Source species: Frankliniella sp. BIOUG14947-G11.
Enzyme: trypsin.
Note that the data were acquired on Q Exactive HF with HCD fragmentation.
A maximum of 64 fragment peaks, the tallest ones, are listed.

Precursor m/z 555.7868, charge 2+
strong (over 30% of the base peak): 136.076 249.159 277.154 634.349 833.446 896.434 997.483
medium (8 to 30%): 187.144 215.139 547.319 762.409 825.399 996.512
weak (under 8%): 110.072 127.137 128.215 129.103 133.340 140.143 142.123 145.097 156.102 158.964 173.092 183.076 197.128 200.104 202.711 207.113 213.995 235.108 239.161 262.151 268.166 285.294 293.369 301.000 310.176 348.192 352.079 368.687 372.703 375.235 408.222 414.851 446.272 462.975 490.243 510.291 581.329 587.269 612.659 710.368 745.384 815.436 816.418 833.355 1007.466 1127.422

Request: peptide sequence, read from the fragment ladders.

The precursor has m/z 555.7868 and charge 2+, which gives a neutral mass of 1109.559 Da.

y ions, from the C-terminus, starting at water plus a proton (19.018):
y2 310.176: +291.158 = a gap, perhaps K + Y
y 510.291: +200.115 = a gap, perhaps L/I + S, or T + V
y 581.329: +71.038 = A
y 710.368: +129.039 = E
y 825.399: +115.031 = D
y 896.434: +71.035 = A
y 997.483: +101.049 = T
From the final y ion to the full peptide (MH+): 113.08 = L/I

Together the steps give LTADEA<200.115><291.158>, with each open stretch written as its mass. I and L are not distinguished.

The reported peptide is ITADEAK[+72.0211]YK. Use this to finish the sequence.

200.115 Da is K[+72.0211], whose residues add up to 200.116.
291.158 Da is YK, whose residues add up to 291.158.
Total: 1109.560 Da calculated, 1109.559 Da from the precursor.

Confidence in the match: fairly confident, 90%
What each peak is:
mz,ion
129.10,y1-H2O+
136.08,Y immonium
187.14,a2+
197.13,b2-H2O+
215.14,b2+
268.17,b3-H2O+
310.18,y2+
490.24,y8-H2O++
510.29,y3+
581.33,y4+
710.37,y5+
825.40,y6+
896.43,y7+
997.48,y8+